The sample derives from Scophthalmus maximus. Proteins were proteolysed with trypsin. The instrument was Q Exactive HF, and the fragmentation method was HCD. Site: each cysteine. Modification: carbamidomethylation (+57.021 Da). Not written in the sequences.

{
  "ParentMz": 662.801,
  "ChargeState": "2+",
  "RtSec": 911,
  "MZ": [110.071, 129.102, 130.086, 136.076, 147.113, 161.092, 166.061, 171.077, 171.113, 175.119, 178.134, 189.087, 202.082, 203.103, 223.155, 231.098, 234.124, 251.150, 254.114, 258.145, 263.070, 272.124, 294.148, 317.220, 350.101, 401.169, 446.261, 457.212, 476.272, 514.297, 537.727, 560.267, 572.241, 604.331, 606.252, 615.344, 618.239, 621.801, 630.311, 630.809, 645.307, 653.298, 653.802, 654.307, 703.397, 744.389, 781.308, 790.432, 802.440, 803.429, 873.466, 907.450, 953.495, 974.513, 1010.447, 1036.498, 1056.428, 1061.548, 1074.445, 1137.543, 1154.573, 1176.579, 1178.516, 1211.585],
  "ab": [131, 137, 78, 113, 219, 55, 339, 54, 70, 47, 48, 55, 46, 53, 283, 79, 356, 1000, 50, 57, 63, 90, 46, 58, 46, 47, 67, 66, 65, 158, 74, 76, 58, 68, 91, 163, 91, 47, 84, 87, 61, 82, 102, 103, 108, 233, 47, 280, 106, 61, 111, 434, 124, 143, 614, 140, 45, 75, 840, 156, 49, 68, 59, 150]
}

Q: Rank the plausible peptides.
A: LHPEEFDYM[Oxidation]K (0.99)

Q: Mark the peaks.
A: 251.150 [b2], 1074.445 [y8], 1010.447 [y8-CH4SO], 223.155 [a2], 147.113 [y1], 129.102 [y1-H2O], 110.071 [immonium H], 136.076 [immonium Y], 606.252 [y9++], 618.239 [int. PEEFD], 130.086 [y1-NH3], 537.727 [y8++], 457.212 [y3], 572.241 [y4], 781.308 [int. PEEFDY], 294.148 [y2], 1056.428 [y8-H2O]

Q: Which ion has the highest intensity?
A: m/z 251.150 is identified as b2, representing the first 2 residues (LH), charge 1+.

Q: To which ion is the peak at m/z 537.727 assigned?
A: m/z 537.727 is labelled y8++, which refers to the last 8 residues (PEEFDYMK), charge 2+.

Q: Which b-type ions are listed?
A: b2.